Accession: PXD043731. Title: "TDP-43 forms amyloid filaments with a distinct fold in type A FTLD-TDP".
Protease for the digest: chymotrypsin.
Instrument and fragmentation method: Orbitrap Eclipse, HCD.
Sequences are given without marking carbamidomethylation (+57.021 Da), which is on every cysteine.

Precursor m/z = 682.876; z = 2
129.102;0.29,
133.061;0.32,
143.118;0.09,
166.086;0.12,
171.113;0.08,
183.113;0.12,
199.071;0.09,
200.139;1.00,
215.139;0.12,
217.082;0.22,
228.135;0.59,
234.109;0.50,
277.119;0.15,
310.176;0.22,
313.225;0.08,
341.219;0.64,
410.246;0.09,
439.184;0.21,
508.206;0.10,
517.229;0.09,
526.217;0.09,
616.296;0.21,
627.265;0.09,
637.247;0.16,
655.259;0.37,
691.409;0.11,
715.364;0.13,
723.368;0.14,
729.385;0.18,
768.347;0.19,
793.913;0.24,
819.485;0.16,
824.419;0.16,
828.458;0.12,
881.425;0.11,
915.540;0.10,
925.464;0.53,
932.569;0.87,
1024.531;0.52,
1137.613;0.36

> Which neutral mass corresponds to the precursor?
Neutral mass: 1363.737 Da; formula: (m/z − 1.00728) × 2.

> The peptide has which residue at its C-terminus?
That is tyrosine (Y).

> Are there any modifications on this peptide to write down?
No, none to report.

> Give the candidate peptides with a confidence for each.
1. NLLVTTGQEVKY	almost certain, 99%

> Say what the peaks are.
mz,ion
200.139,a2
228.135,b2
310.176,y2
313.225,a3
341.219,b3
723.368,y6
824.419,y7
925.464,y8
1024.531,y9
1137.613,y10

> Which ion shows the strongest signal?
It is a2 at m/z 200.139: the first 2 residues (NL), charge 1+, minus CO.

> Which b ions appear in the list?
b2 and b3.